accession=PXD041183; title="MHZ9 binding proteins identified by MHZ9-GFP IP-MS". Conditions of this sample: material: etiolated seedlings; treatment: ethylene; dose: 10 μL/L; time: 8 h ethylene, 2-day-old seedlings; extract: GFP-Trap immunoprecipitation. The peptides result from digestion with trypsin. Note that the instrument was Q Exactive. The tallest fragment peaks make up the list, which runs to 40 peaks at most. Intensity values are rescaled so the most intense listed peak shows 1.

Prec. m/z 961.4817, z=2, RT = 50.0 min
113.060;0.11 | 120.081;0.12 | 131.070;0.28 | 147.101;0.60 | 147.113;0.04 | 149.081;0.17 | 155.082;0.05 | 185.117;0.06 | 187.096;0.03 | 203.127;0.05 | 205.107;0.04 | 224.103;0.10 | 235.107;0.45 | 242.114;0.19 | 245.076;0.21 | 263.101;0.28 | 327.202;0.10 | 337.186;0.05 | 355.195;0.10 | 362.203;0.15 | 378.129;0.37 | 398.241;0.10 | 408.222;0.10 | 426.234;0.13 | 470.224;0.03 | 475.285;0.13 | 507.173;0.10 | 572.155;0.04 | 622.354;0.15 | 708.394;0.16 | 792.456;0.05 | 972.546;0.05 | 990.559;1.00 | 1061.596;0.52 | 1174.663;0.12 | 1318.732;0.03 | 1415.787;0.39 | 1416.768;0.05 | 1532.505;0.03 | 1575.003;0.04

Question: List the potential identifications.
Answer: DFDEPGSLAPTGLFLGGTK
Certainty: firm, 99%

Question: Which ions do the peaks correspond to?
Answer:
  147.113 y1
  362.203 y4
  475.285 y5
  622.354 y6
  792.456 y8
  990.559 y10
  1061.596 y11
  1318.732 y14
  1415.787 y15
  708.394 y15^2
  263.101 b2
  378.129 b3
  507.173 b4
  972.546 y10-H2O
  235.107 a2
  155.082 int PG
  224.103 int PGS-H2O
  242.114 int PGS
  245.076 int DE
  355.195 int PGSL
  426.234 int PGSLA
  120.081 immonium F

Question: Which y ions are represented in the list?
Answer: y1, y4, y5, y6, y8, y10, y11, y14 and y15.

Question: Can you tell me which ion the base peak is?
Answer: The ion y10 gives the peak at m/z 990.559; it corresponds to the last 10 residues (PTGLFLGGTK), charge 1+.